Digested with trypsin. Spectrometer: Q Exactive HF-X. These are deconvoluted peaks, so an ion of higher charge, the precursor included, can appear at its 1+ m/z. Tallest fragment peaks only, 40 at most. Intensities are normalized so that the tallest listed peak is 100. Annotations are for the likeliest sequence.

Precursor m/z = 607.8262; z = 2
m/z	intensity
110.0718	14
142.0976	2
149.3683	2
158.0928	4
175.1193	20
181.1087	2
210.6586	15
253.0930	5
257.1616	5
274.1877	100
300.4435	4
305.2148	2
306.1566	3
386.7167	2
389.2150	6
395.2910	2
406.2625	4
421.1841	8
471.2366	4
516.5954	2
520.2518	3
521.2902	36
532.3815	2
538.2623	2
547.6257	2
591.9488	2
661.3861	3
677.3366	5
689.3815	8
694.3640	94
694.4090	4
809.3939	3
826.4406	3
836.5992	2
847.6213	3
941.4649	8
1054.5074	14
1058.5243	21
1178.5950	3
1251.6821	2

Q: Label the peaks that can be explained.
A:
175.1193,y1 +R
274.1877,y2 +V
389.2150,y3 +D
694.3640,y6 +PAH
809.3939,y7 +D
406.2625,b1 +(+304.21)-T
521.2902,b2 +D
689.3815,b4 +PA
826.4406,b5 +H
941.4649,b6 +D
471.2366,b6^2
158.0928,y1-NH3
257.1616,y2-NH3
677.3366,y6-NH3
661.3861,a4
253.0930,int. HD
306.1566,int. PAH
421.1841,int. DPAH
520.2518,int. PAHDV
110.0718,immonium H
305.2148,intact tag

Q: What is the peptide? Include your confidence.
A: (+304.21)-TDPAHDVR (secure, 99%)